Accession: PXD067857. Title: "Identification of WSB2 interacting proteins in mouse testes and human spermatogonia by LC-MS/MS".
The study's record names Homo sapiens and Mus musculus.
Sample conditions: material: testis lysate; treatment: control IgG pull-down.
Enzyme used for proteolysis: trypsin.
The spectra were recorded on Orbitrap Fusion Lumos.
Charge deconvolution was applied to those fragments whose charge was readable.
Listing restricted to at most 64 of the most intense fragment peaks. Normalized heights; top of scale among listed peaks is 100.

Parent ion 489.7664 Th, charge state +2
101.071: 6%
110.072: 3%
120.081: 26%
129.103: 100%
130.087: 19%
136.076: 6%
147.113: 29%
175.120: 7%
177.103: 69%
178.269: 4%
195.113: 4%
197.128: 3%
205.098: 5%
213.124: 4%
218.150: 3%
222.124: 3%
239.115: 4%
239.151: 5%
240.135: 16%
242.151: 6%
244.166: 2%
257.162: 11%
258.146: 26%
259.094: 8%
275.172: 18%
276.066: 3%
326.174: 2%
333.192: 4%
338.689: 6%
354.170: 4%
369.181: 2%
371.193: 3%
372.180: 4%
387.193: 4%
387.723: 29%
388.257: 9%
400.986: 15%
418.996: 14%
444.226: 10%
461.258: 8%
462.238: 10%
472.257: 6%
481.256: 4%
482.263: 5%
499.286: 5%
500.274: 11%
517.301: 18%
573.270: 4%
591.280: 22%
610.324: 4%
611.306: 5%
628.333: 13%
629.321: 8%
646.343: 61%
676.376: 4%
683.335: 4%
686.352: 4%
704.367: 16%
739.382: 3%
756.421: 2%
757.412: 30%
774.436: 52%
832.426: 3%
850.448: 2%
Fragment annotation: 101.07 -> Q immonium, 120.08 -> F immonium, 129.10 -> y1-H2O, 130.09 -> y1-NH3, 147.11 -> y1, 177.10 -> a2, 205.10 -> b2, 242.15 -> IQ internal, 257.16 -> y2-H2O, 258.15 -> y2-NH3, 259.09 -> EE internal, 275.17 -> y2, 333.19 -> b3, 354.17 -> EEI-H2O internal, 371.19 -> EIQ internal, 372.18 -> EEI internal, 387.72 -> y6++, 388.26 -> y3, 444.23 -> b4-H2O, 461.26 -> y7++, 462.24 -> b4, 481.26 -> precursor-NH3++, 499.29 -> y4-H2O, 500.27 -> y4-NH3, 517.30 -> y4, 573.27 -> b5-H2O, 591.28 -> b5, 628.33 -> y5-H2O, 629.32 -> y5-NH3, 646.34 -> y5, 686.35 -> b6-H2O, 704.37 -> b6, 756.42 -> y6-H2O, 757.41 -> y6-NH3, 774.44 -> y6, 832.43 -> b7
Proposed peptide: GFKEEIQK
P(correct): 99%
Mods: none | Calculated monoisotopic mass: 977.5182 Da | Intensity explained: 82% | Bond coverage: 7 of 7 | Protein match: Bcl-2-associated transcription factor 1 (Bclaf1, Q8K019) | Protein's organism: Mus musculus | Precursor neutral mass: 977.518 Da